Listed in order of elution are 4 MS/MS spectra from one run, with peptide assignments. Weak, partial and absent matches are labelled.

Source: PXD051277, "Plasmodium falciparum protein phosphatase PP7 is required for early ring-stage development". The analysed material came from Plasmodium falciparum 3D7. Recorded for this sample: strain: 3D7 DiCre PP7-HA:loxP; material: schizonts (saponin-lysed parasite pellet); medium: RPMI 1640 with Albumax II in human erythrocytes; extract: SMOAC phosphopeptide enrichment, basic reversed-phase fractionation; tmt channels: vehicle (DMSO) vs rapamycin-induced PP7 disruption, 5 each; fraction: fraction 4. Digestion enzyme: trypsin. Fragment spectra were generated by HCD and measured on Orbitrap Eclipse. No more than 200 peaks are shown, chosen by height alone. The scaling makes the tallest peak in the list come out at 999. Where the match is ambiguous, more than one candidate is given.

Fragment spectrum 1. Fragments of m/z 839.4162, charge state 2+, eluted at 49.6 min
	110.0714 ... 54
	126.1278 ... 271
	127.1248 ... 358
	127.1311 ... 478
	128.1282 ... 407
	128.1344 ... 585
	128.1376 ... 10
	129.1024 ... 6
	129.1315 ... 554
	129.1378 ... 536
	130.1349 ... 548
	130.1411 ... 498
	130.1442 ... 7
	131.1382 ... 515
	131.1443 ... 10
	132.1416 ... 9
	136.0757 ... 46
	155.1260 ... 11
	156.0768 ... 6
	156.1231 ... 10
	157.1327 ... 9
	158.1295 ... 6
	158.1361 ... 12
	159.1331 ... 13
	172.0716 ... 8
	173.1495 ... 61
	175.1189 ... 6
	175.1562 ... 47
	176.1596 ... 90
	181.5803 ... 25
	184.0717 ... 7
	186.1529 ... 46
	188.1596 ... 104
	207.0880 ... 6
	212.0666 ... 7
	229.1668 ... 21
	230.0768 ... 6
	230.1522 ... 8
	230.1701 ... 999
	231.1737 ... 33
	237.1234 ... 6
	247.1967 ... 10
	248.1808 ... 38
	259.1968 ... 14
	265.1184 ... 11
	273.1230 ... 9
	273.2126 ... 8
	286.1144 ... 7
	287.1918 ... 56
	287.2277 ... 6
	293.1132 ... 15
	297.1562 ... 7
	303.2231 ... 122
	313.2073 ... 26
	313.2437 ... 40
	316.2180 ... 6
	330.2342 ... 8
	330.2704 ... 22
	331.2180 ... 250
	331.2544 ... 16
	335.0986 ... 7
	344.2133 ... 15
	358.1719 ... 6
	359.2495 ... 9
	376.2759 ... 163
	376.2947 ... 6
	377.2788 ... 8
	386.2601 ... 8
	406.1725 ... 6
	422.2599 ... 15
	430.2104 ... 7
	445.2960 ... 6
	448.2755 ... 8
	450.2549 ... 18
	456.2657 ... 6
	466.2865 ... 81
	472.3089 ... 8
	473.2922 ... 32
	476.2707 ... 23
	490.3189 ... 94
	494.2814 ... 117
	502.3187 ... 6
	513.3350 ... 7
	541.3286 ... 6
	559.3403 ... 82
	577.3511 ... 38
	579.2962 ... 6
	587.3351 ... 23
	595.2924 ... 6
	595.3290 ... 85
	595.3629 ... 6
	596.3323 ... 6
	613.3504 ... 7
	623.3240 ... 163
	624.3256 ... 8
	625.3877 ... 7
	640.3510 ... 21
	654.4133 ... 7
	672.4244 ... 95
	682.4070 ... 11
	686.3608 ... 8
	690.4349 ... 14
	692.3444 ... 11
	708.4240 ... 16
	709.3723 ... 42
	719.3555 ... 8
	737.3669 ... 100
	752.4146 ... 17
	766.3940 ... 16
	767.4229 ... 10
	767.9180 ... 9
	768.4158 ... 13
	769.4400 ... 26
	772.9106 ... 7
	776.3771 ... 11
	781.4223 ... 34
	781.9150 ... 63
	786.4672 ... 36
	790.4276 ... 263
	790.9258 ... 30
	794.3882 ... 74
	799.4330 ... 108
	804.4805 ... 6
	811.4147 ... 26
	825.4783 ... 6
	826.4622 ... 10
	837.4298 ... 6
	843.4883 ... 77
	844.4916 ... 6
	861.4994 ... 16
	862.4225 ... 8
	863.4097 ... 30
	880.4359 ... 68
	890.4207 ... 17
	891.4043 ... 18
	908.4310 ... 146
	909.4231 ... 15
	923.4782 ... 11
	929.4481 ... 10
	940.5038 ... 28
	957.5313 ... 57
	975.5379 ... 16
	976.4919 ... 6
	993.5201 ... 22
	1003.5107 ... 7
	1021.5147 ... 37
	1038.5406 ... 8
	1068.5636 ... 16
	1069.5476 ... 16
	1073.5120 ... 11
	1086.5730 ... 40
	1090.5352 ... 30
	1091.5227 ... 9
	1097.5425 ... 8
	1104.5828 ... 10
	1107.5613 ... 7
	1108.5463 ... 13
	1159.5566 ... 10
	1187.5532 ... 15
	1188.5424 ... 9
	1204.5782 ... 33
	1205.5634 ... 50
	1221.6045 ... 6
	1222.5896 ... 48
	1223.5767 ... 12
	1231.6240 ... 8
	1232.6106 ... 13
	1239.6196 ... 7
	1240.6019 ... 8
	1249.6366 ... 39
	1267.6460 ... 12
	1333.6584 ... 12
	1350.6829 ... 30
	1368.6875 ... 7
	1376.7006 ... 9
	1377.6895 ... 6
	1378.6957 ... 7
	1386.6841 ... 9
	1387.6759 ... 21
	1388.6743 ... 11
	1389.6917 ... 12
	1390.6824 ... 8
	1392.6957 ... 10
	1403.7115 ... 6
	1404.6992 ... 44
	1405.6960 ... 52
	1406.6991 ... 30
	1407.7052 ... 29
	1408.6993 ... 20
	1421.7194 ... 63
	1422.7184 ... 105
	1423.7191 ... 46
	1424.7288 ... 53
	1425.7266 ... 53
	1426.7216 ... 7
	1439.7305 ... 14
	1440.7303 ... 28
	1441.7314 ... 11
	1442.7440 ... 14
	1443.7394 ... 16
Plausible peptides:
* (+229.16)-TYENGNLS(+79.97)NK(+229.16), 0.99
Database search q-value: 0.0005
Protein match: Patatin-like phospholipase, putative (PF3D7_0924000, Q8I2R7)
Location: 1087-1096
Neutral mass: 1676.818 Da
Matched peaks:
* 376.2759 = y1
* 490.3189 = y2
* 331.2180 = b1
* 494.2814 = b2
* 623.3240 = b3
* 737.3669 = b4
* 794.3882 = b5
* 908.4310 = b6
* 1021.5147 = b7
* 359.2495 = y1-NH3
* 472.3089 = y2-H2O
* 473.2922 = y2-NH3
* 559.3403 = y3-H3PO4
* 672.4244 = y4-H3PO4
* 786.4672 = y5-H3PO4
* 843.4883 = y6-H3PO4
* 957.5313 = y7-H3PO4
* 1086.5730 = y8-H3PO4
* 1249.6366 = y9-H3PO4
* 476.2707 = b2-H2O
* 719.3555 = b4-H2O
* 776.3771 = b5-H2O
* 890.4207 = b6-H2O
* 891.4043 = b6-NH3
* 1003.5107 = b7-H2O
* 1090.5352 = b8-H3PO4
* 1204.5782 = b9-H3PO4
* 303.2231 = a1
* 466.2865 = a2
* 595.3290 = a3
* 709.3723 = a4
* 766.3940 = a5
* 880.4359 = a6
* 993.5201 = a7
* 790.4276 = prec-H3PO4^2+
* 172.0716 = NG internal
* 265.1184 = YE-CO internal
* 286.1144 = NGN internal
* 293.1132 = YE internal
* 136.0757 = immonium Y
* 230.1701 = cleaved tag
* 126.1278 = reporter ion
* 127.1248 = reporter ion
* 127.1311 = reporter ion
* 128.1282 = reporter ion
* 128.1344 = reporter ion
* 128.1376 = reporter ion
* 129.1315 = reporter ion
* 129.1378 = reporter ion
* 130.1349 = reporter ion
* 130.1411 = reporter ion
* 130.1442 = reporter ion
* 131.1382 = reporter ion
* 131.1443 = reporter ion
* 132.1416 = reporter ion 13C
* 231.1737 = cleaved tag 13C
* 377.2788 = y1 13C
* 596.3323 = a3 13C
* 624.3256 = b3 13C
* 790.9258 = prec-H3PO4^2+ 13C
* 844.4916 = y6-H3PO4 13C

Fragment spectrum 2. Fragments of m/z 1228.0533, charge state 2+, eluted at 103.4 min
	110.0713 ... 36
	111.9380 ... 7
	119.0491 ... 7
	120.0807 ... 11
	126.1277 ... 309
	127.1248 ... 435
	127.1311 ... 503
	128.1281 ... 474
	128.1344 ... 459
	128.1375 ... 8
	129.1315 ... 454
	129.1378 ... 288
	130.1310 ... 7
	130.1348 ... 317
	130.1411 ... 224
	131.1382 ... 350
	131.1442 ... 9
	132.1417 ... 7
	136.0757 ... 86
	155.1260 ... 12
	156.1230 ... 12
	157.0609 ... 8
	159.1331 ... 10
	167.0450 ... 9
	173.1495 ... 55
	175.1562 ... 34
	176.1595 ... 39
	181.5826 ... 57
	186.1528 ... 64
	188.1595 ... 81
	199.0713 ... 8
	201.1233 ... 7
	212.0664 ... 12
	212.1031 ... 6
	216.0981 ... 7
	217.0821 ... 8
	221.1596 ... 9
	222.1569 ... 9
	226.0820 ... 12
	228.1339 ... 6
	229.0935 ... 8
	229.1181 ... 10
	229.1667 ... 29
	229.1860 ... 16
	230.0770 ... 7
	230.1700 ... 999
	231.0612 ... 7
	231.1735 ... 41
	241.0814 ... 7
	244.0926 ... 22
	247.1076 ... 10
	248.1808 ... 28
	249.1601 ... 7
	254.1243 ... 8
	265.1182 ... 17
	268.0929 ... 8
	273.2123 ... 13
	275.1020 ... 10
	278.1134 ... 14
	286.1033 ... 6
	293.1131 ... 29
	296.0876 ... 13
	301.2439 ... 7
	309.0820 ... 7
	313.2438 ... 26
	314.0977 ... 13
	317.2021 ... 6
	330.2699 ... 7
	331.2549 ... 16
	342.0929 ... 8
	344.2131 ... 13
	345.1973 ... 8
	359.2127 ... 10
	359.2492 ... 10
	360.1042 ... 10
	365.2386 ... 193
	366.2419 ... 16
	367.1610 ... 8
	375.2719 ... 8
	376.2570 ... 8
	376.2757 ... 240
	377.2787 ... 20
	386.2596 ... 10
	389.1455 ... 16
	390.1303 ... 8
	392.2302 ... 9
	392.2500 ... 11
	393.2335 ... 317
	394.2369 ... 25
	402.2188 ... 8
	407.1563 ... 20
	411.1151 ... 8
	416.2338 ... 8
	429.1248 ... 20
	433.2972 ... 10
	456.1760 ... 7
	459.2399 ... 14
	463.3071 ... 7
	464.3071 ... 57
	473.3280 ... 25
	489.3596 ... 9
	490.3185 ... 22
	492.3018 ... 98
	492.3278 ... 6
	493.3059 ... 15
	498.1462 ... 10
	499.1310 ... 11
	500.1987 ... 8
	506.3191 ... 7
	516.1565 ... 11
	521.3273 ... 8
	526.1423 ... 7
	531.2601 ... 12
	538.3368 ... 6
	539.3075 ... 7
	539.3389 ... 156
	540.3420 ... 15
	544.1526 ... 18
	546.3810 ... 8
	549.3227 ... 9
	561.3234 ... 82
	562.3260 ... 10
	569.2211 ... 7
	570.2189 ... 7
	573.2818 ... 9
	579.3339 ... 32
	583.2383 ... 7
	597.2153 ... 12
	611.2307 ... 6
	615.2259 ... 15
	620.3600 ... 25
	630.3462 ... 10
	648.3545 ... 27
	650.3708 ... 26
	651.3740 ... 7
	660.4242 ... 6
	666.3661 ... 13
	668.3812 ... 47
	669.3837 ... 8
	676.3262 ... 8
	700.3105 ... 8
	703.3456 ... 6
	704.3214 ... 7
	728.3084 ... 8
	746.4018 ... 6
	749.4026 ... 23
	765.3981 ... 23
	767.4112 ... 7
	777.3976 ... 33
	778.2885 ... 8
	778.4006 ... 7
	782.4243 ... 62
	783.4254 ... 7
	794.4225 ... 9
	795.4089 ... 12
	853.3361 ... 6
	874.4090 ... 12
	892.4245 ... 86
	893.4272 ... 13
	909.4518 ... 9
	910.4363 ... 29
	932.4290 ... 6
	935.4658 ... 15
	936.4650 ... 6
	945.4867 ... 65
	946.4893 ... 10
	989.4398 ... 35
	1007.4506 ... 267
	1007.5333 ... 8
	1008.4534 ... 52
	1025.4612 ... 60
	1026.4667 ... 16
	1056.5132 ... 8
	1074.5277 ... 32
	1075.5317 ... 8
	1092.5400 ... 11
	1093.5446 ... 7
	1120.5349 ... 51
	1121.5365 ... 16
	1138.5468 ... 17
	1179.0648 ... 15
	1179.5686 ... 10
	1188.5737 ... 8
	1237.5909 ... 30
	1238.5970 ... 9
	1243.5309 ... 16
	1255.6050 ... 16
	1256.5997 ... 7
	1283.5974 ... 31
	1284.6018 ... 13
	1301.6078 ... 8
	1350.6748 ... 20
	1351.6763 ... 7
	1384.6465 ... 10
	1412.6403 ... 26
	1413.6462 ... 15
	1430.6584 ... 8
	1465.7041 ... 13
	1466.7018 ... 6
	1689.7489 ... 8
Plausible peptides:
* (+229.16)-YVSS(+79.97)EDDIYEYNEYK(+229.16), 0.85
* (+229.16)-YVS(+79.97)SEDDIYEYNEYK(+229.16), 0.15
The doubt is over which residue is modified.
Protein match: Intron-binding protein aquarius, putative (PF3D7_1352700, Q8IDH3)
Location: 581-595
Neutral mass: 2454.092 Da
Matched peaks, assuming the first:
* 376.2757 = y1
* 539.3389 = y2
* 668.3812 = y3
* 782.4243 = y4
* 945.4867 = y5
* 1074.5277 = y6
* 1237.5909 = y7
* 1350.6748 = y8
* 1465.7041 = y9
* 393.2335 = b1
* 492.3018 = b2
* 579.3339 = b3
* 359.2492 = y1-NH3
* 521.3273 = y2-H2O
* 650.3708 = y3-H2O
* 765.3981 = y4-NH3
* 1056.5132 = y6-H2O
* 561.3234 = b3-H2O
* 648.3545 = b4-H3PO4
* 777.3976 = b5-H3PO4
* 892.4245 = b6-H3PO4
* 1007.4506 = b7-H3PO4
* 1120.5349 = b8-H3PO4
* 1283.5974 = b9-H3PO4
* 1412.6403 = b10-H3PO4
* 1689.7489 = b12-H3PO4
* 365.2386 = a1
* 464.3071 = a2
* 1179.0648 = prec-H3PO4^2+
* 201.1233 = DI-CO internal
* 216.0981 = NE-CO internal
* 226.0820 = NE-H2O internal
* 229.1181 = DI internal
* 231.0612 = DD internal
* 244.0926 = NE internal
* 265.1182 = YE-CO internal
* 275.1020 = YE-H2O internal
* 278.1134 = YN internal
* 293.1131 = YE internal
* 342.0929 = EDD-H2O internal
* 360.1042 = EDD internal
* 389.1455 = EYN-H2O internal
* 407.1563 = EYN internal
* 456.1760 = YEY internal
* 570.2189 = YEYN internal
* 136.0757 = immonium Y
* 230.1700 = cleaved tag
* 126.1277 = reporter ion
* 127.1248 = reporter ion
* 127.1311 = reporter ion
* 128.1281 = reporter ion
* 128.1344 = reporter ion
* 128.1375 = reporter ion
* 129.1315 = reporter ion
* 129.1378 = reporter ion
* 130.1310 = reporter ion
* 130.1348 = reporter ion
* 130.1411 = reporter ion
* 131.1382 = reporter ion
* 131.1442 = reporter ion
* 132.1417 = reporter ion 13C
* 231.1735 = cleaved tag 13C
* 366.2419 = a1 13C
* 377.2787 = y1 13C
* 394.2369 = b1 13C
* 493.3059 = b2 13C
* 540.3420 = y2 13C
* 562.3260 = b3-H2O 13C
* 651.3740 = y3-H2O 13C
* 669.3837 = y3 13C
* 778.4006 = b5-H3PO4 13C
* 783.4254 = y4 13C
* 893.4272 = b6-H3PO4 13C
* 946.4893 = y5 13C
* 1008.4534 = b7-H3PO4 13C
* 1075.5317 = y6 13C
* 1121.5365 = b8-H3PO4 13C
* 1179.5686 = prec-H3PO4^2+ 13C
* 1238.5970 = y7 13C
* 1284.6018 = b9-H3PO4 13C
* 1351.6763 = y8 13C
* 1413.6462 = b10-H3PO4 13C
* 1466.7018 = y9 13C

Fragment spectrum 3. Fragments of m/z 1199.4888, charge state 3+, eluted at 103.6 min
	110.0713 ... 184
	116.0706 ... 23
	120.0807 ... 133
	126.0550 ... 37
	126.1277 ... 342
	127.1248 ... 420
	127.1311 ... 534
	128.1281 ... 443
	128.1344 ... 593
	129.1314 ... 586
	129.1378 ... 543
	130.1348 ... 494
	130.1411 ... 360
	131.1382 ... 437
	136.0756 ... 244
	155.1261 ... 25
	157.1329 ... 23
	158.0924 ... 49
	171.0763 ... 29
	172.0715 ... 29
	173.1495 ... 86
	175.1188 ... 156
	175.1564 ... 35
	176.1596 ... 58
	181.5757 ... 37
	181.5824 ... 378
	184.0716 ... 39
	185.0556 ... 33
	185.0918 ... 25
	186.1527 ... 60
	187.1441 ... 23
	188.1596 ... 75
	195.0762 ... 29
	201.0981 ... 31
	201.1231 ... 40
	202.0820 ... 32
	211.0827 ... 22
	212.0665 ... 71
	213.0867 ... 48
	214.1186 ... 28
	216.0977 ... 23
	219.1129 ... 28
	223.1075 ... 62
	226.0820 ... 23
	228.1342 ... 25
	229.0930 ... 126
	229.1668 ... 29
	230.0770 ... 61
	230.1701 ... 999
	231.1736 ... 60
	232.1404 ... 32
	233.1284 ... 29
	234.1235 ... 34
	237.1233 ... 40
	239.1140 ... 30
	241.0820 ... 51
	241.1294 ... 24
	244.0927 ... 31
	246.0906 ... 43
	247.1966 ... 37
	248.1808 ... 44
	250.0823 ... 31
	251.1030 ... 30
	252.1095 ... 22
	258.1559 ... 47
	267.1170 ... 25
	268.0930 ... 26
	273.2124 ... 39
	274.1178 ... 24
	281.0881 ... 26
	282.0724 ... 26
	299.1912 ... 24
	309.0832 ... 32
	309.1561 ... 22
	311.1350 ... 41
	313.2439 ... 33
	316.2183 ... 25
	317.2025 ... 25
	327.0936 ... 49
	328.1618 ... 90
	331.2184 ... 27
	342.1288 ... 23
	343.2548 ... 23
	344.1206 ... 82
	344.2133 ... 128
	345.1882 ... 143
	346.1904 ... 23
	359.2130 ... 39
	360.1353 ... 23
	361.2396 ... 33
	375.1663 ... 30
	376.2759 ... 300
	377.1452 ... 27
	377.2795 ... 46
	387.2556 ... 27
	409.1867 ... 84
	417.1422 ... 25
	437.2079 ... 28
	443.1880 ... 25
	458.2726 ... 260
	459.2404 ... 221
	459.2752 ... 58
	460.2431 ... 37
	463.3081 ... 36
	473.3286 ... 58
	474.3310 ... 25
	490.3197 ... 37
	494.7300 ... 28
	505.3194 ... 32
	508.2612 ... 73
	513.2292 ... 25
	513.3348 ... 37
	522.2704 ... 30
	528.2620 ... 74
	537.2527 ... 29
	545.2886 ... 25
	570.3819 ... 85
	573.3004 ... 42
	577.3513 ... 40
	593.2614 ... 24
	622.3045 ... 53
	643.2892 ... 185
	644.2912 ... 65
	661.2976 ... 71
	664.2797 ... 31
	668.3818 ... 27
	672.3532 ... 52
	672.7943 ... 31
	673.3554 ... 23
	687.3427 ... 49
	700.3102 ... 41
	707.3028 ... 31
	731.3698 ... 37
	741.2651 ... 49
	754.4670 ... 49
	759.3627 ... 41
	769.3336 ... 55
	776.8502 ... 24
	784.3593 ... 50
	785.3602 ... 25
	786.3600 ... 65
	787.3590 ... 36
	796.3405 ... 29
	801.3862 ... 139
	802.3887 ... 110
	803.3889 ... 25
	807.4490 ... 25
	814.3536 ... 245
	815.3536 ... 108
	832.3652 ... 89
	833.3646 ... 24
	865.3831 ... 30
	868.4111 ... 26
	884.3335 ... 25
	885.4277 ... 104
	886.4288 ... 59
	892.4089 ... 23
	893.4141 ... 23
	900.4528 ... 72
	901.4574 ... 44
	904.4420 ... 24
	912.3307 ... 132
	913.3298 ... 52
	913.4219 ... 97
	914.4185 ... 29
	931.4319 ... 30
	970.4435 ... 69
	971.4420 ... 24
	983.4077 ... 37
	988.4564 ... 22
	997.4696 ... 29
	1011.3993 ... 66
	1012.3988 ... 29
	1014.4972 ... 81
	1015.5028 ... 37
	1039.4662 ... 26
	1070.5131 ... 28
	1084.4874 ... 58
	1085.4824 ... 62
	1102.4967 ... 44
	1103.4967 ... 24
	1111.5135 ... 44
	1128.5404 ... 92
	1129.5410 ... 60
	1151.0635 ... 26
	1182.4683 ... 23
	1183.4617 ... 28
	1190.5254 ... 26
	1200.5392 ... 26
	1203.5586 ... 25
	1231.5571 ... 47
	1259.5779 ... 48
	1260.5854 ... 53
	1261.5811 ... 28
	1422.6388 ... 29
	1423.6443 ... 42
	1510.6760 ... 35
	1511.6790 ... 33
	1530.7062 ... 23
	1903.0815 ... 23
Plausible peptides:
* (+229.16)-NDS(+79.97)DGNVGNFDNNSTYSYMNNVNNDISM(+15.99)R, 0.90
Protein match: Protein DOP1 homolog PFC0245c (PFC0245c, O97239)
Location: 2321-2349
Neutral mass: 3595.445 Da
Matched peaks:
* 175.1188 = y1
* 409.1867 = y3
* 522.2704 = y4
* 865.3831 = y7
* 344.2133 = b1
* 459.2404 = b2
* 741.2651 = b4
* 912.3307 = b6
* 1011.3993 = b7
* 1182.4683 = b9
* 158.0924 = y1-NH3
* 258.1559 = y2-CH4SO
* 345.1882 = y3-CH4SO
* 458.2726 = y4-CH4SO
* 573.3004 = y5-CH4SO
* 687.3427 = y6-CH4SO
* 801.3862 = y7-CH4SO
* 900.4528 = y8-CH4SO
* 1014.4972 = y9-CH4SO
* 1128.5404 = y10-CH4SO
* 1259.5779 = y11-CH4SO
* 1422.6388 = y12-CH4SO
* 528.2620 = b3-H3PO4
* 643.2892 = b4-H3PO4
* 700.3102 = b5-H3PO4
* 814.3536 = b6-H3PO4
* 913.4219 = b7-H3PO4
* 970.4435 = b8-H3PO4
* 1084.4874 = b9-H3PO4
* 1231.5571 = b10-H3PO4
* 316.2183 = a1
* 884.3335 = a6
* 983.4077 = a7
* 328.1618 = NNV internal
* 344.1206 = DNN internal
* 360.1353 = MNN internal
* 377.1452 = NFD internal
* 443.1880 = VNND internal
* 120.0807 = immonium F
* 136.0756 = immonium Y
* 230.1701 = cleaved tag
* 126.1277 = reporter ion
* 127.1248 = reporter ion
* 127.1311 = reporter ion
* 128.1281 = reporter ion
* 128.1344 = reporter ion
* 129.1314 = reporter ion
* 129.1378 = reporter ion
* 130.1348 = reporter ion
* 130.1411 = reporter ion
* 131.1382 = reporter ion
* 231.1736 = cleaved tag 13C
* 346.1904 = y3-CH4SO 13C
* 459.2752 = y4-CH4SO 13C
* 460.2431 = b2 13C
* 644.2912 = b4-H3PO4 13C
* 802.3887 = y7-CH4SO 13C
* 803.3889 = y7-CH4SO 13C2
* 815.3536 = b6-H3PO4 13C
* 901.4574 = y8-CH4SO 13C
* 913.3298 = b6 13C
* 914.4185 = b7-H3PO4 13C
* 971.4420 = b8-H3PO4 13C
* 1012.3988 = b7 13C
* 1015.5028 = y9-CH4SO 13C
* 1085.4824 = b9-H3PO4 13C
* 1129.5410 = y10-CH4SO 13C
* 1183.4617 = b9 13C
* 1260.5854 = y11-CH4SO 13C
* 1261.5811 = y11-CH4SO 13C2
* 1423.6443 = y12-CH4SO 13C

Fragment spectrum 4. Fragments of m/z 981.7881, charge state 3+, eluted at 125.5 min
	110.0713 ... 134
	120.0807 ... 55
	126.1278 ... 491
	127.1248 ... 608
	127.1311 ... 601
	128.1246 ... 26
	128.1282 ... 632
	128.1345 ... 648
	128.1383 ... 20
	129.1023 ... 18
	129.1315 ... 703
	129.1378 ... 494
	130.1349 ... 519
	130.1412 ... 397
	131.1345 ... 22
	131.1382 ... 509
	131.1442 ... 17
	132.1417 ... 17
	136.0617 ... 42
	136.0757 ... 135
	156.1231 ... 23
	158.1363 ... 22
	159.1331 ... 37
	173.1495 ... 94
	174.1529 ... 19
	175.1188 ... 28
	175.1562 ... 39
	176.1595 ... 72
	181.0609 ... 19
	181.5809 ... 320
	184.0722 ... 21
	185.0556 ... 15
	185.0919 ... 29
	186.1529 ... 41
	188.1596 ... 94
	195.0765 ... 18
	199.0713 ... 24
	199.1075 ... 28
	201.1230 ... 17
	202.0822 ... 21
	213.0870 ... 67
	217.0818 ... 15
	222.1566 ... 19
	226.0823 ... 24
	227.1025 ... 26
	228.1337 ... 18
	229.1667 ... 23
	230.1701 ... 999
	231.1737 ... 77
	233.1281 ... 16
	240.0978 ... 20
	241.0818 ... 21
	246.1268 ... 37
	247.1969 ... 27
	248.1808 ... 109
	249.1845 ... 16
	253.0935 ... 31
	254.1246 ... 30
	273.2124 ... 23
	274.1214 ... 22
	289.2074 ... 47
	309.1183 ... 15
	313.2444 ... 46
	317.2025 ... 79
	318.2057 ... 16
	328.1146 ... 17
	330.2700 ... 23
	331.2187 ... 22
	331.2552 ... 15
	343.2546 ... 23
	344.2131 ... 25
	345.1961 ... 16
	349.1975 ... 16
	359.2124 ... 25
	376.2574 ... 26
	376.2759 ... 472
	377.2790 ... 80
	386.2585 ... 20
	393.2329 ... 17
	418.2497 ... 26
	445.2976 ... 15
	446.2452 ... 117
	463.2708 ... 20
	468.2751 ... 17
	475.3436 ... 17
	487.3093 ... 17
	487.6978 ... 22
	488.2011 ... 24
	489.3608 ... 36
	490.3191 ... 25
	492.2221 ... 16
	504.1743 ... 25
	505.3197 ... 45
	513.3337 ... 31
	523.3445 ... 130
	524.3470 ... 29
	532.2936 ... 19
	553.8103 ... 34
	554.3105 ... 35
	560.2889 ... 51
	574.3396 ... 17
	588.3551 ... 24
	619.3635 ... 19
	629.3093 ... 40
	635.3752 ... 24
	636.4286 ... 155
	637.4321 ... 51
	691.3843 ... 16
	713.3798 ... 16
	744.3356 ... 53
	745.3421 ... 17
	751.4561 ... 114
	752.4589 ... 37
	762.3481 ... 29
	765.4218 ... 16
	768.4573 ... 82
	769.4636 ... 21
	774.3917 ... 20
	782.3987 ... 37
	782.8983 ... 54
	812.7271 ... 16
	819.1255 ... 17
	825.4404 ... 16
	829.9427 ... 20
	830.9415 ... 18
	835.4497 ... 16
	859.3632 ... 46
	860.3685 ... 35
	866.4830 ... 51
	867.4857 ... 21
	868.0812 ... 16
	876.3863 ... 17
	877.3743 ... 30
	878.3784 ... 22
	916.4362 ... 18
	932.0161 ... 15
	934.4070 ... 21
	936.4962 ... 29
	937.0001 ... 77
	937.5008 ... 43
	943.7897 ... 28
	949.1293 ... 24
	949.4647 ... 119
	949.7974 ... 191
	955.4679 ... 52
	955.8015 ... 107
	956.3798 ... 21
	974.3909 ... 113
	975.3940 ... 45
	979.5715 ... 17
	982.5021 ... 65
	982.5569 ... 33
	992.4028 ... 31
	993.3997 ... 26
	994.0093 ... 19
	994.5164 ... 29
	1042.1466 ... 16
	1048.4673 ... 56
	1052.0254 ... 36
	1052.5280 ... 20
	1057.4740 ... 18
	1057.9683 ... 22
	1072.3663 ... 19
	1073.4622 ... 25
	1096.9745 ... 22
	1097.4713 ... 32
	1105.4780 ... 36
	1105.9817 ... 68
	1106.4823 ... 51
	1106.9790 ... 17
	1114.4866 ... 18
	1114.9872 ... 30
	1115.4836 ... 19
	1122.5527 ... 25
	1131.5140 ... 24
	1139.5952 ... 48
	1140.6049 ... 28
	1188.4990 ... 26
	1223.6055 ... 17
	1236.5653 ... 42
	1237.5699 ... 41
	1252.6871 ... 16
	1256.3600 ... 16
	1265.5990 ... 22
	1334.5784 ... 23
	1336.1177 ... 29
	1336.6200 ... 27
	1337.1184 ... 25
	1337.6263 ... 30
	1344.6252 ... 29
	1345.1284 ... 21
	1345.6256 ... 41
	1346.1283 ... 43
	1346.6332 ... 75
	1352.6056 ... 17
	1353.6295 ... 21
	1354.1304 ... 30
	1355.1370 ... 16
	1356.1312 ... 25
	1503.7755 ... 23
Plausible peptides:
* (+229.16)-SENSDDDVNRS(+79.97)YLC(+57.02)IDDIFK(+229.16), 0.55
* (+229.16)-SENS(+79.97)DDDVNRSYLC(+57.02)IDDIFK(+229.16), 0.30
* (+229.16)-SENSDDDVNRSY(+79.97)LC(+57.02)IDDIFK(+229.16), 0.10
The doubt is over which residue is modified.
Protein match: Nuclear speckle splicing regulatory protein 1 N-terminal domain-containing protein (PF3D7_1365000, A0A5K1K8X0)
Location: 227-246
Neutral mass: 2942.342 Da
Matched peaks, assuming the first:
* 376.2759 = y1
* 523.3445 = y2
* 636.4286 = y3
* 751.4561 = y4
* 866.4830 = y5
* 979.5715 = y6
* 1139.5952 = y7
* 1252.6871 = y8
* 876.3863 = y19^3+
* 317.2025 = b1
* 446.2452 = b2
* 560.2889 = b3
* 762.3481 = b5
* 877.3743 = b6
* 992.4028 = b7
* 629.3093 = b4-H2O
* 744.3356 = b5-H2O
* 859.3632 = b6-H2O
* 974.3909 = b7-H2O
* 1073.4622 = b8-H2O
* 1105.4780 = b17-H3PO4^2+
* 289.2074 = a1
* 418.2497 = a2
* 532.2936 = a3
* 949.1293 = prec-H3PO4^3+
* 504.1743 = C(+57.02)IDD internal
* 120.0807 = immonium F
* 136.0757 = immonium Y
* 230.1701 = cleaved tag
* 126.1278 = reporter ion
* 127.1248 = reporter ion
* 127.1311 = reporter ion
* 128.1246 = reporter ion
* 128.1282 = reporter ion
* 128.1345 = reporter ion
* 128.1383 = reporter ion
* 129.1315 = reporter ion
* 129.1378 = reporter ion
* 130.1349 = reporter ion
* 130.1412 = reporter ion
* 131.1345 = reporter ion
* 131.1382 = reporter ion
* 131.1442 = reporter ion
* 132.1417 = reporter ion 13C
* 231.1737 = cleaved tag 13C
* 318.2057 = b1 13C
* 377.2790 = y1 13C
* 524.3470 = y2 13C
* 637.4321 = y3 13C
* 745.3421 = b5-H2O 13C
* 752.4589 = y4 13C
* 860.3685 = b6-H2O 13C
* 867.4857 = y5 13C
* 878.3784 = b6 13C
* 975.3940 = b7-H2O 13C
* 993.3997 = b7 13C
* 1105.9817 = b17-H3PO4^2+ 13C
* 1106.4823 = b17-H3PO4^2+ 13C2
* 1106.9790 = b17-H3PO4^2+ 13C3
* 1140.6049 = y7 13C